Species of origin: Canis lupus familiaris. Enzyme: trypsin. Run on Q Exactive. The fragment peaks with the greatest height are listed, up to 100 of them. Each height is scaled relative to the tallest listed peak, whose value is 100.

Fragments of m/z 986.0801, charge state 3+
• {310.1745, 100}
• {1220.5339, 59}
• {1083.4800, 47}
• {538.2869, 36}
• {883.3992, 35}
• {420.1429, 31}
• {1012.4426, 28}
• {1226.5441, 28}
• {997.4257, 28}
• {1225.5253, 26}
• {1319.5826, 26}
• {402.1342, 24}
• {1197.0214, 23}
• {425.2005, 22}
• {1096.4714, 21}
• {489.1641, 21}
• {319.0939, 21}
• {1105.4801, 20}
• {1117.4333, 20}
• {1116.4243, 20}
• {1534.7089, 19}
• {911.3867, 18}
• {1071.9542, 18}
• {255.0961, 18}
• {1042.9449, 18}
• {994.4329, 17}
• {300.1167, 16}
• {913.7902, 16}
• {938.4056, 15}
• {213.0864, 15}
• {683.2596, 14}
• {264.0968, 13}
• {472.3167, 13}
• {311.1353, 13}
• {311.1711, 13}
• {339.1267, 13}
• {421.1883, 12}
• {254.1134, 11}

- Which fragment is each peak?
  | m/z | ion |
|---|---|
| 310.17 | y(2) +YK |
| 425.20 | y(3) +D |
| 538.29 | y(4) +L |
| 883.40 | y(7) +TED |
| 1012.44 | y(8) +E |
| 1083.48 | y(9) +A |
| 1220.53 | y(10) +H |
| 1534.71 | y(13) +SQV |
| 997.43 | y(17)++ |
| 1197.02 | y(21)++ |
| 1225.53 | y(22)++ +G |
| 1319.58 | y(24)++ +TS |
| 319.09 | b(2) +[Acetyl]-M[Oxidation]E |
| 420.14 | b(3) +T |
| 994.43 | y(8)-H2O |
| 938.41 | y(16)-NH3++ |
| 1096.47 | y(19)-NH3++ |
| 255.10 | b(2)-CH4SO |
| 402.13 | b(3)-H2O |
| 489.16 | b(4)-H2O |

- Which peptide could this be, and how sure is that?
  [Acetyl]-M[Oxidation]ETSGPSSQTQDDSQVHAETEDLDYK (prob. 99%)